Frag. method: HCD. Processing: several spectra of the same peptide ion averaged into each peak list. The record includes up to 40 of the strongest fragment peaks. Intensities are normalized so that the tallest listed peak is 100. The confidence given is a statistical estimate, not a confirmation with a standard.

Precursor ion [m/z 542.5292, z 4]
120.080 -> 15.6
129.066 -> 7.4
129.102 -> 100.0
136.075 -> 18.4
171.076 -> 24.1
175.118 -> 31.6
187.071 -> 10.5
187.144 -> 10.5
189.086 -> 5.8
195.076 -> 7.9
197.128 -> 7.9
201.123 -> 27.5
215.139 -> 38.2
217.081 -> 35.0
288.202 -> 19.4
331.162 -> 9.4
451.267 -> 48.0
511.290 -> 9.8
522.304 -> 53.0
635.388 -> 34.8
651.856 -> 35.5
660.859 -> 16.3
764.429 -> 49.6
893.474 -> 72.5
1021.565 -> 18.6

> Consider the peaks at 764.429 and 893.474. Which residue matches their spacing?
Gap: 129.045 | Match: glutamate (E) | Residue mass: 129.043

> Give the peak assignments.
136.075: Y immonium
175.118: y(1)
187.071: int. EG
189.086: a(2)
217.081: b(2)
288.202: y(2)
451.267: y(3)
511.290: y(8) 2+
522.304: y(4)
635.388: y(5)
651.856: y(11)-H2O 2+
660.859: y(11) 2+
764.429: y(6)
893.474: y(7)
1021.565: y(8)

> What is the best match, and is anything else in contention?
TDLEM(ox)QIEGLKEELAYLR, probability 0.99

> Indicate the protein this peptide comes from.
Keratin, type I cytoskeletal 16 (KRT16, P08779), residues 235 to 252.

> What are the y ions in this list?
y1, y2, y3, y4, y5, y6, y7, y8 and y11.

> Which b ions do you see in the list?
b2.

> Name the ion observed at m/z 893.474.
Peak at m/z 893.474, assigned y(7): the last 7 residues (EELAYLR), charge 1+.